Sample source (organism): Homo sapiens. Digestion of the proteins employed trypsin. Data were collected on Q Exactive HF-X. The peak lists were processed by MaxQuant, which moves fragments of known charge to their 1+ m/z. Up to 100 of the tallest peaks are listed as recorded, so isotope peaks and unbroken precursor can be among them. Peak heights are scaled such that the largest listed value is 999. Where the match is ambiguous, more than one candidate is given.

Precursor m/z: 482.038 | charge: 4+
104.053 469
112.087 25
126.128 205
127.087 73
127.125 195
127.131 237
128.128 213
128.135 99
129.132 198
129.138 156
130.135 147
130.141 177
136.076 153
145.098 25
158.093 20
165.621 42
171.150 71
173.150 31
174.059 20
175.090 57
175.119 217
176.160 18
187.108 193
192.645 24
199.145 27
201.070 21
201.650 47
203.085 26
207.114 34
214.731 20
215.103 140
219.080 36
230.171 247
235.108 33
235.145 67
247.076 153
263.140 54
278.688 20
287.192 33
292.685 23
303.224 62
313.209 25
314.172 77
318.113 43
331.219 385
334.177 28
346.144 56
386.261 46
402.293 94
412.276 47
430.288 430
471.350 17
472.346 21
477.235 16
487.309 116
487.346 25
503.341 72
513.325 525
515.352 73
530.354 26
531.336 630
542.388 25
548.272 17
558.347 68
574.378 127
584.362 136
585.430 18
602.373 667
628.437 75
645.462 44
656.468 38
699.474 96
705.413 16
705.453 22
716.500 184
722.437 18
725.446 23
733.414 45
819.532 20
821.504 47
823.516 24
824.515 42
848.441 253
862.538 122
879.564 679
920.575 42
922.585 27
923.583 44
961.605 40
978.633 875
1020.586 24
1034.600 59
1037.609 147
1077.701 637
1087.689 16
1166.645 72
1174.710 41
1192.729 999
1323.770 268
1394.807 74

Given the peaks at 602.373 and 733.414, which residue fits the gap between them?
Difference 131.041, in line with methionine (M) (residue mass 131.040).

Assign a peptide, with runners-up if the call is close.
[TMT6plex]-TVTAMDVVYALK[TMT6plex]R [99%]

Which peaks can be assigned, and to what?
y1	175.119
y3	645.462
y4	716.500
y5	879.564
y6	978.633
y7	1077.701
y8	1192.729
y9	1323.770
y10	1394.807
b1	331.219
b2	430.288
b3	531.336
b4	602.373
b5	733.414
b6	848.441
y1-NH3	158.093
y2-NH3	515.352
y3-NH3	628.437
y4-NH3	699.474
y5-NH3	862.538
y6-NH3	961.605
y8-H2O	1174.710
b2-H2O	412.276
b3-H2O	513.325
b4-H2O	584.362
a1	303.224
a2	402.293
a3	503.341
a4	574.378
internal-VV-CO	171.150
internal-AM-CO	175.090
internal-DV-CO	187.108
internal-VV	199.145
internal-AM	203.085
internal-YA-CO	207.114
internal-DV	215.103
internal-MD-CO	219.080
internal-YA	235.108
internal-VY-CO	235.145
internal-MD	247.076
internal-VY	263.140
internal-DVV	314.172
internal-AMD	318.113
internal-VYA	334.177
internal-MDV	346.144
internal-LK[TMT6plex]	471.350
internal-DVVY	477.235
internal-ALK[TMT6plex]	542.388
internal-YALK[TMT6plex]	705.453
M immonium	104.053
R-NH3 immonium	112.087
Y immonium	136.076
tag ion	230.171
reporter ion	126.128
reporter ion	127.125
reporter ion	127.131
reporter ion	128.128
reporter ion	128.135
reporter ion	129.132
reporter ion	129.138
reporter ion	130.135
reporter ion	130.141

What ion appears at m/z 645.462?
m/z 645.462 is due to y3, that is, the last 3 residues (LKR), charge 1+.